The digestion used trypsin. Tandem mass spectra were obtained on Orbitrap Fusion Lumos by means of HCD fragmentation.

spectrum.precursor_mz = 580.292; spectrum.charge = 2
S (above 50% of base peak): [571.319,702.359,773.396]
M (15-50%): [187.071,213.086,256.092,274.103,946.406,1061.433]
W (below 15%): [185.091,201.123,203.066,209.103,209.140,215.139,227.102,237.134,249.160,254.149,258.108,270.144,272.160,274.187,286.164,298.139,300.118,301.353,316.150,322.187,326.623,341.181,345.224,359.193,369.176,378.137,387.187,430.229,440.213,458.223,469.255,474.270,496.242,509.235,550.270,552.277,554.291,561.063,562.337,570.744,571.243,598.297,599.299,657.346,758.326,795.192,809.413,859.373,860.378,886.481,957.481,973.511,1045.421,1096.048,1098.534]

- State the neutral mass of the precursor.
  M = (m/z − 1.00728) × 2 = 1158.569 Da.

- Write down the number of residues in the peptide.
  Residue count: 11.

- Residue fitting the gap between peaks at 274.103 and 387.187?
  Peak-to-peak difference 113.084; matches leucine or isoleucine (L/I), residue mass 113.084.

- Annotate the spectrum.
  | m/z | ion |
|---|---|
| 274.187 | y2+ |
| 345.224 | y3+ |
| 474.270 | y4+ |
| 571.319 | y5+ |
| 286.164 | y5++ |
| 702.359 | y6+ |
| 773.396 | y7+ |
| 886.481 | y8+ |
| 973.511 | y9+ |
| 187.071 | b2+ |
| 274.103 | b3+ |
| 387.187 | b4+ |
| 458.223 | b5+ |
| 554.291 | y5-NH3+ |
| 256.092 | b3-H2O+ |
| 369.176 | b4-H2O+ |
| 440.213 | b5-H2O+ |
| 359.193 | a4+ |
| 430.229 | a5+ |
| 201.123 | internal SL |
| 203.066 | internal DS |
| 227.102 | internal PE |
| 254.149 | internal SLA-H2O |
| 272.160 | internal SLA |
| 298.139 | internal PEA |
| 316.150 | internal DSL |

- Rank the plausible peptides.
  - ADSLAMPEAVR (prob. 0.99)

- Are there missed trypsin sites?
  No missed cleavages.